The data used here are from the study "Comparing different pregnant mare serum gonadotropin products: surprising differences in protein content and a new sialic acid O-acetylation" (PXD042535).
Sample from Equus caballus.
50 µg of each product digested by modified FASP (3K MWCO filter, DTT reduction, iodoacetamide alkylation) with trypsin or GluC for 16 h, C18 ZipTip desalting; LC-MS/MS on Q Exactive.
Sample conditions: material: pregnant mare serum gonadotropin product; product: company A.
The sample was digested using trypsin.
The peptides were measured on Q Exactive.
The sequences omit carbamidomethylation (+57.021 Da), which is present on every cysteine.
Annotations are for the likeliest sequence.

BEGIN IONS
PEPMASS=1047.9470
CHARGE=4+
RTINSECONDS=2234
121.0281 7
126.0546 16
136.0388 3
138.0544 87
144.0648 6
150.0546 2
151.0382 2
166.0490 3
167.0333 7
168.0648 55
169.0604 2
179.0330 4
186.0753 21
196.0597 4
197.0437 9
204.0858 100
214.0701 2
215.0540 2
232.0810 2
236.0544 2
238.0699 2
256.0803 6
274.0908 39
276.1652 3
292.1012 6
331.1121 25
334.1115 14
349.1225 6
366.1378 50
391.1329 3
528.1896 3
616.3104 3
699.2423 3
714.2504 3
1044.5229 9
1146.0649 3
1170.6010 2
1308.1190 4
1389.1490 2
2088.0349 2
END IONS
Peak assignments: 276.17 y2 +TR, 616.31 b5, 1170.60 b10, 138.05 HexNAc fragment oxonium, 144.06 HexNAc fragment oxonium, 168.06 HexNAc-2H2O oxonium, 186.08 HexNAc-H2O oxonium, 204.09 HexNAc oxonium, 274.09 NeuAc-H2O oxonium, 292.10 NeuAc oxonium, 366.14 HexHexNAc oxonium, 528.19 Hex2HexNAc oxonium, 1044.52 Y1++, 1146.06 Y2++, 1308.12 Y4++, 1389.15 Y5++, 2088.03 Y1
Top candidate: KVCLDCPLLAPLNDTR, glycosylated (about 2304 Da of glycan, composition uncertain)
Assignment confidence: 90%
Observed mass: 4187.759 Da